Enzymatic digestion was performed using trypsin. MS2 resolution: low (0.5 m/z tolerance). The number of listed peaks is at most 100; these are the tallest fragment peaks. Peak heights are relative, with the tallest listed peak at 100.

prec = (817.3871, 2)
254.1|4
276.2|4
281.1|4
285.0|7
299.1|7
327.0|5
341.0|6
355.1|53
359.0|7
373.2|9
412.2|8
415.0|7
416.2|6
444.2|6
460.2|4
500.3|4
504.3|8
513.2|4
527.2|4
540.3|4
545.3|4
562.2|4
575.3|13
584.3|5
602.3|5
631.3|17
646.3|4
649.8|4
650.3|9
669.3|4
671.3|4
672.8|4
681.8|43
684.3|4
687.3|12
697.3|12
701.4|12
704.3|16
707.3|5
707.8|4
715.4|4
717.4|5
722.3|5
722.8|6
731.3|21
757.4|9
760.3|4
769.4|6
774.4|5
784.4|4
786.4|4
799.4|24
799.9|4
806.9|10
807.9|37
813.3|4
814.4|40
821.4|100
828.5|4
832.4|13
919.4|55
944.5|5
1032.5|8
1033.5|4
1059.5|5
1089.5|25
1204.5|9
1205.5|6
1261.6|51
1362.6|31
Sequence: ATVTGDGLSQEAK[+100.0160]EK (0.90)
Modified residues: succinylation on K13; Calculated mass: 1632.7843 Da; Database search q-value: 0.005; Stretches of unproven order: A1-T2, E14-K15
What each peak is: 276.2 = y2+, 504.3 = y3+, 575.3 = y4+, 704.3 = y5+, 832.4 = y6+, 919.4 = y7+, 460.2 = y7++, 1032.5 = y8+, 1089.5 = y9+, 1204.5 = y10+, 1261.6 = y11+, 631.3 = y11++, 1362.6 = y12+, 681.8 = y12++, 731.3 = y13++, 373.2 = b4+, 545.3 = b6+, 602.3 = b7+, 715.4 = b8+, 1059.5 = b11+, 814.4 = y6-H2O+, 254.1 = b3-H2O+, 355.1 = b4-H2O+, 412.2 = b5-H2O+, 527.2 = b6-H2O+, 584.3 = b7-H2O+, 697.3 = b8-H2O+, 784.4 = b9-H2O+, 774.4 = a9+, 687.3 = y5-NH3+ or a8+, 1033.5 = y8+ isotope, 1205.5 = y10+ isotope